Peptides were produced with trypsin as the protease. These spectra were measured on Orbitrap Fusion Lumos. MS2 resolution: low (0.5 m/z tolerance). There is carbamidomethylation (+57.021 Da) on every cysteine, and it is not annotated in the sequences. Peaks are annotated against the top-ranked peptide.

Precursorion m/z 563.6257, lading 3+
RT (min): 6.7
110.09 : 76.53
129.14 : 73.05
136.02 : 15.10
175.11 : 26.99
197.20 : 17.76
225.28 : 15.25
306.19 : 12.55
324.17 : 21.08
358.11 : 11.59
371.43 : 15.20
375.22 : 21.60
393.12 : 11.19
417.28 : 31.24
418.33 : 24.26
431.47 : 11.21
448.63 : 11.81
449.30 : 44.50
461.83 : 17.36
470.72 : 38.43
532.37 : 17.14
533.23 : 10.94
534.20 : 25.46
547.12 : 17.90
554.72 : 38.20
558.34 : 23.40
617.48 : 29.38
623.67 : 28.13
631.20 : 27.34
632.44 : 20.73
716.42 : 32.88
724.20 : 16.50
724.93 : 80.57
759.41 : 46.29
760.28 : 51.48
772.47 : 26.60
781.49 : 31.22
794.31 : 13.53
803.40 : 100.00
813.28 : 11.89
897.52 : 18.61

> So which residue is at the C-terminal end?
Arginine, written R.

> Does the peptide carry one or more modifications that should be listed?
None.

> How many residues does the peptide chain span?
Length: 14 residues.

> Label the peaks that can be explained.
imm H 110.09; imm Y 136.02; y(1) 175.11; y(3) 417.28; y(4) 532.37; y(10)(2+) 623.67; y(5) 631.20; y(12)(2+) 724.20; y(6) 759.41

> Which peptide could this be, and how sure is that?
KLSDVSYHQVDLER
Probability: 99%